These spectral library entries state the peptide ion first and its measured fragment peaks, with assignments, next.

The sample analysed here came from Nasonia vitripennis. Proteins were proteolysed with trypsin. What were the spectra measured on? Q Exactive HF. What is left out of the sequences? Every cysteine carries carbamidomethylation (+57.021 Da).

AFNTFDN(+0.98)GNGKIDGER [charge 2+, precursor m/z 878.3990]
126.055;9
127.039;3
129.102;3
138.055;28
144.065;2
145.049;3
163.060;4
168.065;15
175.119;4 "y1+"
186.075;9
191.118;4 "a2+"
200.139;2
204.086;44
216.097;3
219.112;3 "b2+"
228.134;2
240.134;2
312.118;3
330.130;2
333.153;2 "b3+"
361.183;9 "y3+"
366.139;4
383.154;3
401.164;2
416.191;3 "b4-H2O+"
434.203;3 "b4+"
476.206;3 "y4+"
486.292;5
528.192;2
530.755;1 "y10++"
589.294;3 "y5+"
636.344;2
661.800;2 "y12++"
671.349;2
712.326;2 "y13++"
769.344;3 "y14++"
774.409;2 "y7+"
825.472;2
839.426;2
846.448;2
863.467;4
869.388;2 "precursor-H2O++"
869.885;3 "precursor-NH3++"
945.474;9 "y9+"
946.490;6
947.511;1
1041.522;2
1042.510;3
1043.498;2
1048.537;2
1049.533;3
1060.498;8 "y10+"
1066.550;100
1149.569;2
1158.511;2
1175.527;8 "y11+"
1228.604;2
1269.630;16
1322.594;4 "y12+"
1337.645;2
1368.790;2
1423.644;1 "y13+"
1431.683;2
1593.742;2
Assignment confidence: confident, 98%